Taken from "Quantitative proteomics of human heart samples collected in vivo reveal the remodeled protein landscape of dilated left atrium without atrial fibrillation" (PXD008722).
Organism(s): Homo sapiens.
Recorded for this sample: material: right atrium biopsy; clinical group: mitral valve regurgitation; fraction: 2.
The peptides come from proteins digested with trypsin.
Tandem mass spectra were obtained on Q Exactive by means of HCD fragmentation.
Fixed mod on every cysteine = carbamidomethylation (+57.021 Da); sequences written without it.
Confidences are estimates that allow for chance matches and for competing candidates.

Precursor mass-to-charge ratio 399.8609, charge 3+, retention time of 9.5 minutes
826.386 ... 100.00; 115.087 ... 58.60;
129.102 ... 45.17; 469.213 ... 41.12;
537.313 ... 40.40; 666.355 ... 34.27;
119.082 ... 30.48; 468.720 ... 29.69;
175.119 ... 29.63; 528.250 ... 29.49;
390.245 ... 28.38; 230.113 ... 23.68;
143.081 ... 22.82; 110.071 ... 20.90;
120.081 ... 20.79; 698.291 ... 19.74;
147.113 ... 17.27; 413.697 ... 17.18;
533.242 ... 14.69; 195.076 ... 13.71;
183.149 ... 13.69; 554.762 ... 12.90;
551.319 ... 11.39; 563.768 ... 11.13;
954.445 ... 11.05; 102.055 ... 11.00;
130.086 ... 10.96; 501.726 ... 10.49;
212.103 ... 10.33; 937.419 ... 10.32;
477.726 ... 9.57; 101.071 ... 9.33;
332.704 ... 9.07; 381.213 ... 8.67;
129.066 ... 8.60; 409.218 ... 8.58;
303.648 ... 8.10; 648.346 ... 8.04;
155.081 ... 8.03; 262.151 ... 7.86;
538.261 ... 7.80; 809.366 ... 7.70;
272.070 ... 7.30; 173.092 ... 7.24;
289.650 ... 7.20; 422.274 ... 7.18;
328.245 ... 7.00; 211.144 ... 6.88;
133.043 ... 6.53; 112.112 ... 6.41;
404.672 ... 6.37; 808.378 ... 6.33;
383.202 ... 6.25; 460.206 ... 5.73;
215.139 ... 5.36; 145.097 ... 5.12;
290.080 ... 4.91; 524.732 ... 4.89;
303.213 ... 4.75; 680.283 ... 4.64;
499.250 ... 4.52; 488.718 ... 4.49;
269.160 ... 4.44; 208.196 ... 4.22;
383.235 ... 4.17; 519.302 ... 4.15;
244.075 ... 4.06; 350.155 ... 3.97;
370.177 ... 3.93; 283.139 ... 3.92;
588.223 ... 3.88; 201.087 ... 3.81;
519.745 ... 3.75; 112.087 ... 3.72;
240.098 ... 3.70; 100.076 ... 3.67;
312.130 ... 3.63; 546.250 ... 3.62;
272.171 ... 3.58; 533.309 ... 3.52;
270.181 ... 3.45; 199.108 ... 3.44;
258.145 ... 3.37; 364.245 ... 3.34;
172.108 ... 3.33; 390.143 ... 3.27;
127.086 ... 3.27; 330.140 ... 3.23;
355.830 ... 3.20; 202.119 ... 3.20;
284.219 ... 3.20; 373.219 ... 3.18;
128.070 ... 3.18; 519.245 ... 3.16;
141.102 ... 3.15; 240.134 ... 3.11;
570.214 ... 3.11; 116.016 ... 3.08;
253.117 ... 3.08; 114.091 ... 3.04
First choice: AATQCEFSRK (confidence 0.99)
Modified residues: only the fixed ones
Calculated monoisotopic mass: 1196.5608 Da
Error: +0.1 ppm
Share of listed intensity explained: 63%
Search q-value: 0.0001
Protein match: DCN1-like protein 2 (DCUN1D2, Q6PH85)
Measured neutral mass: 1196.561 Da
Stretches of unproven order: none
What each peak is: y6 = 826.386, a2 = 115.087, y1-H2O = 129.102, y7-NH3++ = 469.213, y4 = 537.313, y5 = 666.355, y7-H2O++ = 468.720, y8++ = 528.250, y3 = 390.245, internal TQ = 230.113, b2 = 143.081, imm(F) = 120.081, y1 = 147.113, y6++ = 413.697, y9-H2O++ = 554.762, y9++ = 563.768, y7 = 954.445, imm(E) = 102.055, y1-NH3 = 130.086, internal TQ-H2O = 212.103, y7-NH3 = 937.419, y7++ = 477.726, imm(Q) = 101.071, y5-H2O = 648.346, internal AT-H2O = 155.081, y6-NH3 = 809.366, internal CE-H2O = 272.070, internal AT = 173.092, imm(C(cam)) = 133.043, y6-H2O = 808.378, internal AT-CO = 145.097, internal CE = 290.080, y2 = 303.213, y4++ = 269.160, y4-H2O = 519.302, y8-H2O++ isotope = 519.745, imm(R-NH3) = 112.087, internal TQC = 390.143, internal TQ-CO = 202.119, y3-NH3 = 373.219, y8-H2O++ = 519.245